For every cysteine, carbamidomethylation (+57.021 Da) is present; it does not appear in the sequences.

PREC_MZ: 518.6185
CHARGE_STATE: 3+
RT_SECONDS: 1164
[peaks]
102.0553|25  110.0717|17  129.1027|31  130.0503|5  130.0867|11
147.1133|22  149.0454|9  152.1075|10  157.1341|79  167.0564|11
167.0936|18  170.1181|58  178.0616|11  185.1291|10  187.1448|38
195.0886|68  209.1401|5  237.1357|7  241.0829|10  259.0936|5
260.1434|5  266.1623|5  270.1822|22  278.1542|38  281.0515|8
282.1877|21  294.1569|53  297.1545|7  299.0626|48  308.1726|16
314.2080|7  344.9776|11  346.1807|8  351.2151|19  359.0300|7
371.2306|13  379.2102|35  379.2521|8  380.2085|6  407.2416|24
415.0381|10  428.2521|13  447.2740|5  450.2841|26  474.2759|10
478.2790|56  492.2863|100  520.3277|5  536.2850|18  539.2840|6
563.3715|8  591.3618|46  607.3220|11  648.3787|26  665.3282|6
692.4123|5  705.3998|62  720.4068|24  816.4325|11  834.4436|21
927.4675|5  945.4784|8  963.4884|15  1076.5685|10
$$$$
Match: AIGHVIEEGGVK[+86.0368]MK
Match confidence: 90%
Modified residues: hydroxyisobutyrylation on K12
Chemical formula: C68H116N18O21S
Calculated monoisotopic mass: 1552.8283 Da
Backbone bonds with an ion: 11 of 13
Protein's organism: Mus musculus
Measured neutral mass: 1552.834 Da
Residues the ladder does not order: A1-I2, G3-H4
Matched peaks:
102.0553 immonium E
110.0717 immonium H
129.1027 y1-H2O+
130.0867 y1-NH3+
147.1133 y1+
157.1341 a2+
167.0936 int GH-CO
185.1291 b2+
195.0886 int GH
209.1401 int HV-CO
237.1357 int HV
241.0829 int EE-H2O
259.0936 int EE
260.1434 y2-H2O+
278.1542 y2+
294.1569 int GHV
308.1726 int IGH
314.2080 int VK[+86.0368]
346.1807 int K[+86.0368]M
351.2151 a4+
371.2306 int GVK[+86.0368]
379.2102 b4+
407.2416 int IGHV
428.2521 int GGVK[+86.0368]
450.2841 a5+
474.2759 y3-H2O+
478.2790 b5+
492.2863 y3+
563.3715 a6+
591.3618 b6+
648.3787 y5+
692.4123 a7+
705.3998 y6+
720.4068 b7+
816.4325 y7-H2O+
834.4436 y7+
945.4784 b10-H2O+
963.4884 b10+
1076.5685 y9+

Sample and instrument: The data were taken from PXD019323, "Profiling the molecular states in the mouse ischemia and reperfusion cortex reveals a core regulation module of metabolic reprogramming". Organism: Mus musculus. Brain tissue lysed in 8 M urea, reduced, alkylated, trypsin digested; lactylpeptides enriched with pan anti-lactyllysine antibody beads; nanoLC (EASY-nLC 1000, 15 cm C18) on Q Exactive Plus, DDA top 12. Protease used: trypsin. Instrument and fragmentation method: Q Exactive Plus, HCD.